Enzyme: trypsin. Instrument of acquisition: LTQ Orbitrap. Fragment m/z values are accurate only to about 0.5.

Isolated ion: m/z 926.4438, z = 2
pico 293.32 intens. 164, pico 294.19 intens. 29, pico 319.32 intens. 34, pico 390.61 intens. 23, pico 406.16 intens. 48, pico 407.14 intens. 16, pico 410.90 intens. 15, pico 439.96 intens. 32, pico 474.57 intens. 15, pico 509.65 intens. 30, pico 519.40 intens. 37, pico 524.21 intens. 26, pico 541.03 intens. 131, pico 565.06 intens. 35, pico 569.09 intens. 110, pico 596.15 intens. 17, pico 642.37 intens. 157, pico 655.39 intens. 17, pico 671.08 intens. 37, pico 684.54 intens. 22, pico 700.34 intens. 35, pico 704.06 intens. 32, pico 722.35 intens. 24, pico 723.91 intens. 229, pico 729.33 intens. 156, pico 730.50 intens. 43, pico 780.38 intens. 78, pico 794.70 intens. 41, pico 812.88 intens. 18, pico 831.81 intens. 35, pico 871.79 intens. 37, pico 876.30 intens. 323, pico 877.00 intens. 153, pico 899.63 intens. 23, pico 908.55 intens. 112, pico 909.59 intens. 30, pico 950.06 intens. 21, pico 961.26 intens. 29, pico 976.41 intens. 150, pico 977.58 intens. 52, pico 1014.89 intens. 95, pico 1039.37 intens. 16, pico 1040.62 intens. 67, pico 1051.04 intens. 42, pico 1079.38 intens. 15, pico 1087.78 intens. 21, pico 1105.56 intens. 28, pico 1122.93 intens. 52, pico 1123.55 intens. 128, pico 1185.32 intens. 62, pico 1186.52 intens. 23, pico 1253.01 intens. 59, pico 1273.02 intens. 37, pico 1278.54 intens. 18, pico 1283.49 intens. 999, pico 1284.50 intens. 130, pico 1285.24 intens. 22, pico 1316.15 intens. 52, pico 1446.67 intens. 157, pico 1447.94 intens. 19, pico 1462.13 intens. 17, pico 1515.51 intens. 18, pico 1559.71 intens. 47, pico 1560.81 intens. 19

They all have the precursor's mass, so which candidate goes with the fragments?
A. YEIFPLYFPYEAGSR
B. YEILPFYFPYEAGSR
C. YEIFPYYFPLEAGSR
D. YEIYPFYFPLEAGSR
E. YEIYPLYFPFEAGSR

D, peptide YEIYPFYFPLEAGSR. b and y ions matched in the spectrum: 9 for A, 9 for B, 15 for C, 19 for D and 13 for E.

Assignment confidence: high, 99%
Peak labels: 319.32 y3+, 519.40 y5+, 729.33 y7+, 876.30 y8+, 1283.49 y11+, 642.37 y11++, 1446.67 y12+, 723.91 y12++, 1559.71 y13+, 780.38 y13++, 293.32 b2+, 406.16 b3+, 569.09 b4+, 976.41 b7+, 1123.55 b8+, 1105.56 b8-H2O+, 541.03 a4+, 407.14 b3+ isotope, 730.50 y7+ isotope, 977.58 b7+ isotope, 1284.50 y11+ isotope, 1560.81 y13+ isotope